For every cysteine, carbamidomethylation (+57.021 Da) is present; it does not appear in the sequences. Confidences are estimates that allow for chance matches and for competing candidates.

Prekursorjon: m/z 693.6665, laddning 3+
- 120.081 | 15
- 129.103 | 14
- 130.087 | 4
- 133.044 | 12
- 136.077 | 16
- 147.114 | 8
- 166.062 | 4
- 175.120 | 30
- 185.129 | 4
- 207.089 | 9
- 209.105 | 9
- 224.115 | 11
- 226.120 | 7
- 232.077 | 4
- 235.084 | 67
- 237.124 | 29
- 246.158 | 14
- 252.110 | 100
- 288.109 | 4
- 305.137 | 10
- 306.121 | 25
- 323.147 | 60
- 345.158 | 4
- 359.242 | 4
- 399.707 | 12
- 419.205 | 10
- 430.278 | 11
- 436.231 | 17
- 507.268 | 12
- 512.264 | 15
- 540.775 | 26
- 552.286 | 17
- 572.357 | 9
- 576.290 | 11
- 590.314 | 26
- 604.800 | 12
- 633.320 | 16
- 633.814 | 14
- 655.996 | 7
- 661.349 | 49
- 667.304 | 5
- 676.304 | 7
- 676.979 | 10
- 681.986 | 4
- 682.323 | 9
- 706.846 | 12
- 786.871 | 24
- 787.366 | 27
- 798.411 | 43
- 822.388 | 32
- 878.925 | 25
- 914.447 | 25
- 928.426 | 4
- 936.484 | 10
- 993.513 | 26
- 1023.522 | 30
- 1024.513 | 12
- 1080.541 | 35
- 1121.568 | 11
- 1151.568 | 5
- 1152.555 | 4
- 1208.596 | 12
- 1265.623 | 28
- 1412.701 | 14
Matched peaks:
- 120.081: imm(F)
- 133.044: imm(C(cam))
- 175.120: y1
- 185.129: int AL
- 209.105: int HA
- 224.115: a2
- 226.120: int PQ
- 232.077: int AC
- 235.084: b2-NH3
- 246.158: y2
- 252.110: b2
- 305.137: b3-H2O
- 306.121: b3-NH3
- 323.147: b3
- 345.158: int LAC
- 359.242: y3
- 399.707: y7 2+
- 419.205: b4-NH3
- 430.278: y4
- 436.231: b4
- 507.268: b5
- 512.264: y9 2+
- 540.775: y10 2+
- 576.290: y11 2+
- 590.314: y5
- 604.800: y12 2+
- 633.320: y13 2+
- 661.349: y6
- 667.304: b6
- 706.846: y14 2+
- 786.871: y15 2+
- 787.366: y15 2+ isotope
- 798.411: y7
- 822.388: y16 2+
- 878.925: y17 2+
- 914.447: y18 2+
- 928.426: b9
- 1023.522: y9
- 1080.541: y10
- 1151.568: y11
- 1208.596: y12
- 1265.623: y13
- 1412.701: y14
Top hit: NHALACFGGAGPQHACAIAR
ID confidence: 99%
Other possibilities: none close
Theoretical neutral mass: 2077.9687 Da
Share of listed intensity explained: 80%
Observed mass: 2077.978 Da

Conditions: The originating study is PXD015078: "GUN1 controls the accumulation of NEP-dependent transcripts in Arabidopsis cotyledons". Source organism: Arabidopsis thaliana. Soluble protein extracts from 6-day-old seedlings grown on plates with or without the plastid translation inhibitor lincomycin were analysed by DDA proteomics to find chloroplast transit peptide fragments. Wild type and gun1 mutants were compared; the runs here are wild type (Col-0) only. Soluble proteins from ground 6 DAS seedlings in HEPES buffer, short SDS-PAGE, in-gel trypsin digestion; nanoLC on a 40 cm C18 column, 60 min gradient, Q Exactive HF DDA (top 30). Conditions of this sample: strain: Col-0; genotype: wild type; material: seedlings (cotyledons); treatment: none (no lincomycin); time: 6 days after sowing; extract: soluble protein fraction. Enzymatic digestion was performed using trypsin.